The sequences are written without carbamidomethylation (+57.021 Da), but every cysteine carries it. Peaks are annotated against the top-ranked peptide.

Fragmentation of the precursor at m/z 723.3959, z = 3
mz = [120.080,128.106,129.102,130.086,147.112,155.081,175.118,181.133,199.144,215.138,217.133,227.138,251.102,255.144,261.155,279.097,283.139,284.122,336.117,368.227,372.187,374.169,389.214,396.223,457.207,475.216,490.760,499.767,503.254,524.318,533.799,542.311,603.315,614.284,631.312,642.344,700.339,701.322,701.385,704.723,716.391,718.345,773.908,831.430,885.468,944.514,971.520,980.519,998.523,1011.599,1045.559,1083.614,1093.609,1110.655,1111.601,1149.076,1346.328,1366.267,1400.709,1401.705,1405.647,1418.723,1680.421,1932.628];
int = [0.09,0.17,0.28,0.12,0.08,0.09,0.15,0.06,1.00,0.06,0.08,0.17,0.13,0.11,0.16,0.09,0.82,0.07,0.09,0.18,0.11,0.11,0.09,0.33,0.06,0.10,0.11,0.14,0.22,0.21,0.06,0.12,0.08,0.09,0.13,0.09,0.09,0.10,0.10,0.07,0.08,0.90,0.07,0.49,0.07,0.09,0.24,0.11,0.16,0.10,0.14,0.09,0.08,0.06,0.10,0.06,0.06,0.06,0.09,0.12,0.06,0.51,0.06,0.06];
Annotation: [(147.11, "y1"), (261.16, "y3"), (389.21, "y4"), (503.25, "y5"), (631.31, "y6"), (718.35, "y7"), (831.43, "y8"), (944.51, "y9"), (1045.56, "y10"), (1418.72, "y13"), (773.91, "y14^2+"), (971.52, "y18^2+"), (227.14, "b2"), (129.10, "y1-18"), (130.09, "y1-17"), (372.19, "y4-17"), (614.28, "y6-17"), (700.34, "y7-18"), (701.32, "y7-17"), (1400.71, "y13-18"), (1401.71, "y13-17"), (199.14, "a2"), (155.08, "internal-PG"), (215.14, "internal-TL"), (283.14, "internal-PGQ"), (374.17, "internal-PFE"), (396.22, "internal-LPGQ"), (475.22, "internal-PFET"), (524.32, "internal-PGQLK"), (701.39, "internal-PFETLL"), (120.08, "imm. F")]
ID: (ac)-ALPGQLKPFETLLSQNQGGK
Estimated confidence: confident, 99%
PTMs: acetylation on the N-terminus
From protein: Glutathione S-transferase P (GSTP1, P09211)
Measured neutral mass: 2167.166 Da
Order not shown by the fragments: A1-L2, P3-L6, P8-E10

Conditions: This one is from Homo sapiens. Cleaved with trypsin. These are HCD spectra.